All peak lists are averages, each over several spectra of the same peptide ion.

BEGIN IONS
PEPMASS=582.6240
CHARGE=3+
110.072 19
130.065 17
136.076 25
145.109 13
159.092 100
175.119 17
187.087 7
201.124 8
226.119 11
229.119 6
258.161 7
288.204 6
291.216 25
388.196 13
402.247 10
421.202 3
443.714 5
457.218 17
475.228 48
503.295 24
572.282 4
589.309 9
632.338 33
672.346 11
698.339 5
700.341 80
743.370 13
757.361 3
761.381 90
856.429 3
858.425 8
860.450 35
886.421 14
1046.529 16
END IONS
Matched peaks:
- y1, 175.119
- y2, 288.204
- y3, 402.247
- y4, 503.295
- y5, 632.338
- y6, 761.381
- y7, 860.450
- y8, 1046.529
- b2, 388.196
- b3, 475.228
- b4, 572.282
- b5, 700.341
- b6, 886.421
- y6-H2O, 743.370
- b3-H2O, 457.218
- a5, 672.346
- a6, 858.425
- int. VE-CO, 201.124
- int. PQ, 226.119
- int. VE, 229.119
- imm W, 159.092
- intact tag, 145.109
Proposed peptide: (+144.10)-NESPQWVEETNIR (confidence 0.99)
Elemental formula: C72[13C]3H116N21[15N]O26
Calculated mass: 1744.8502 Da
Share of listed intensity explained: 82%
Cleavages seen: 11 of 12
Order not fixed by the main ion series: N1-E2

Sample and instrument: Organism of origin: Plasmodium falciparum. For these spectra the fragmentation method was HCD.